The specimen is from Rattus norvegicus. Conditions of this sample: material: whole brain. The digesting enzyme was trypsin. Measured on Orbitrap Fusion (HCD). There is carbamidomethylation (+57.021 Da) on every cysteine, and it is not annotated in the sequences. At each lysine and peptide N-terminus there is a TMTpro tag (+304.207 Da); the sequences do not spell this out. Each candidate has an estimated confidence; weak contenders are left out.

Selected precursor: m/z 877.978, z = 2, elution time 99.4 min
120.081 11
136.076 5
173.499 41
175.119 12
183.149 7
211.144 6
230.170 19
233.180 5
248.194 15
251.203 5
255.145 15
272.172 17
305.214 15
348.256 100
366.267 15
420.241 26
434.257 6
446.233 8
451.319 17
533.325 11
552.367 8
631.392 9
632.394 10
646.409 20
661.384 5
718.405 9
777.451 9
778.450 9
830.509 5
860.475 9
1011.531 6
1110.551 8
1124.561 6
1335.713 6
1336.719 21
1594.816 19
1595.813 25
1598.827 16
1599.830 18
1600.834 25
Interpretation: DLLMMSEFVLPR 99%
Backbone bonds with an ion: 7 of 11 | Species: Rattus norvegicus | Stretches of unproven order: M5-E7, F8-L10
Peak assignments:
120.081 11 imm. F
136.076 5 unknown
173.499 41 unknown
175.119 12 y1
183.149 7 unknown
211.144 6 unknown
230.170 19 unknown
233.180 5 unknown
248.194 15 unknown
251.203 5 unknown
255.145 15 y2-NH3
272.172 17 y2
305.214 15 cleaved tag
348.256 100 unknown
366.267 15 unknown
420.241 26 b1
434.257 6 unknown
446.233 8 unknown
451.319 17 unknown
533.325 11 b2
552.367 8 unknown
631.392 9 y5
632.394 10 unknown
646.409 20 b3
661.384 5 unknown
718.405 9 unknown
777.451 9 b4
778.450 9 b4 isotope
830.509 5 unknown
860.475 9 unknown
1011.531 6 unknown
1110.551 8 unknown
1124.561 6 b7
1335.713 6 y11
1336.719 21 unknown
1594.816 19 unknown
1595.813 25 unknown
1598.827 16 unknown
1599.830 18 unknown
1600.834 25 unknown